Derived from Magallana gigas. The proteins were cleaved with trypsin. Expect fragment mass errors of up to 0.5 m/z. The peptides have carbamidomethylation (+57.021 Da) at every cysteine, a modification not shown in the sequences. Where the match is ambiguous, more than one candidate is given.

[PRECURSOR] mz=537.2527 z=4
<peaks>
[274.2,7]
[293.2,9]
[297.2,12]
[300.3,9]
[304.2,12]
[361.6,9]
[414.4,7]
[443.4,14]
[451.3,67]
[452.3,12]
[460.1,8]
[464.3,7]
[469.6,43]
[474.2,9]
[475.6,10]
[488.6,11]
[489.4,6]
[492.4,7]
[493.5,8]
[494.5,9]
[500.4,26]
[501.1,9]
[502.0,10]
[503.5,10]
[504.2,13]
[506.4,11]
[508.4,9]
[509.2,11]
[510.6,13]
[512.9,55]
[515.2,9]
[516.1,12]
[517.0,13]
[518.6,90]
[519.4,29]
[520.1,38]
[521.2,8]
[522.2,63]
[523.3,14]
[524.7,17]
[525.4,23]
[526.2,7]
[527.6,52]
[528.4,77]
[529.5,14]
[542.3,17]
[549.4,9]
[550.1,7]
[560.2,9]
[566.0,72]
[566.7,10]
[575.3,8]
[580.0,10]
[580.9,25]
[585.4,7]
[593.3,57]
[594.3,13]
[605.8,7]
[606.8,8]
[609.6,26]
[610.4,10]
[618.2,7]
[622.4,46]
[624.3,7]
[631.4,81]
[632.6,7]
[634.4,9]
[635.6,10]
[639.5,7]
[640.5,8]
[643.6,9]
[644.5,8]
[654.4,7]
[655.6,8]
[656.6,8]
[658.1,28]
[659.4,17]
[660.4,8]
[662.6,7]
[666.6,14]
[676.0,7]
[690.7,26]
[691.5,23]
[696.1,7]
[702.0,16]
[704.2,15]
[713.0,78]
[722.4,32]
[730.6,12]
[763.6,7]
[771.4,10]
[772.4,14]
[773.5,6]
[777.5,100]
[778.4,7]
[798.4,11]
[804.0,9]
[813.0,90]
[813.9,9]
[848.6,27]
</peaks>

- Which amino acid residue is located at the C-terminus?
  R, arginine.

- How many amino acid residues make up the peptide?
  18 residues.

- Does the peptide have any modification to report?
  No, nothing to report.

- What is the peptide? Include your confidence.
  KKESQEDSVETYEAAFER (prob. 99%)

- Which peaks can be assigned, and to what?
  777.5 b13(2+), 813.0 b14(2+), 518.6 b13(3+), 631.4 b11(2+), 713.0 b12(2+), 566.0 b15(3+), 451.3 y3, 522.2 y4, 593.3 y5, 722.4 y6, 848.6 b15(2+), 580.9 b10(2+), 523.3 y4 M+1, 594.3 y5 M+1, 304.2 y2, 452.3 y3 M+1, 575.3 y5-H2O

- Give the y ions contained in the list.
  y2, y3, y4, y5 and y6.

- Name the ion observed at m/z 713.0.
  The peak at m/z 713.0 belongs to b12(2+), i.e. the first 12 residues (KKESQEDSVETY), charge 2+.